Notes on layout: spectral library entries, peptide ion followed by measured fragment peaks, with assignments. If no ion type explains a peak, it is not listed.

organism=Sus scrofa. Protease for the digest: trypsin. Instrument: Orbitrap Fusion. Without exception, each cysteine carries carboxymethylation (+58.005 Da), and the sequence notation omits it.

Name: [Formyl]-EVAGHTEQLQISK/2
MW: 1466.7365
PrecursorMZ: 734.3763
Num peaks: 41
129.103 30 y1-H2O+
130.087 12 y1-NH3+
147.114 25 y1+
195.090 9 internal-GH
216.136 23 y2-H2O+
234.147 90 y2+
242.152 14 internal-QL
257.116 52 b2+
328.154 26 b3+
347.233 48 y3+
385.178 10 b4+
475.295 20 y4+
494.244 26 a5+
497.247 16 b9++
522.238 39 b5+
533.296 18 y9-H2O++
542.302 47 y9++
561.807 22 y10-H2O++
570.813 22 y10++
588.380 16 y5+
597.329 13 y11-H2O++
606.332 36 y11++
623.290 23 b6+
655.866 14 y12++
725.383 86 parent-H2O++
752.335 29 b7+
845.485 34 y7+
862.390 14 b8-H2O+
880.395 94 b8+
929.506 9 y8-NH3+
946.536 97 y8+
975.469 12 b9-H2O+
993.479 74 b9+
1083.597 21 y9+
1093.540 9 a10+
1103.537 18 b10-H2O+
1121.544 100 b10+
1140.624 53 y10+
1211.655 18 y11+
1234.632 36 b11+
1321.652 9 b12+
ID confidence: 0.90